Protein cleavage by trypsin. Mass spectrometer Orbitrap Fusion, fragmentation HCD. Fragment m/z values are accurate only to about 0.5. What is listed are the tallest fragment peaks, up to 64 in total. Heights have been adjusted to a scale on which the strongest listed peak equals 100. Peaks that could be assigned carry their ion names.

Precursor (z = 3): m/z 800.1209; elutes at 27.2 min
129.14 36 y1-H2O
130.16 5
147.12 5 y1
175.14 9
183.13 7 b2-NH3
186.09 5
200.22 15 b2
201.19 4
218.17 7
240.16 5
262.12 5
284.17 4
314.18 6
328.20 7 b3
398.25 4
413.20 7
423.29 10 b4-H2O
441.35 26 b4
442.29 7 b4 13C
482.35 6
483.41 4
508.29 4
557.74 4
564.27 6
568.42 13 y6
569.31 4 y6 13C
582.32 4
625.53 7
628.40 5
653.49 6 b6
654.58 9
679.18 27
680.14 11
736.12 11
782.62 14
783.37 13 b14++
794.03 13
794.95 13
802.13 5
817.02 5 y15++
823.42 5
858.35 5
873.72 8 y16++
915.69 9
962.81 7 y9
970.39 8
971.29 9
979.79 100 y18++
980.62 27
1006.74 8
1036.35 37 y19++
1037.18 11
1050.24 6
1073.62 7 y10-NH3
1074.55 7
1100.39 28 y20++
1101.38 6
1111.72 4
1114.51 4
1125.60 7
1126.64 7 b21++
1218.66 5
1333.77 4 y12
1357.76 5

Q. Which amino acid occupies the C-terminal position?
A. It is lysine (K).

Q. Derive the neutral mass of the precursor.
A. A neutral mass of 2397.341 Da follows from (m/z − 1.00728) × 3.

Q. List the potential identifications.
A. AQKLPDLSLVENKEHKPGPIGK, confident

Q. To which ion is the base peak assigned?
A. It is y18++ at m/z 979.79: the last 18 residues (PDLSLVENKEHKPGPIGK), charge 2+.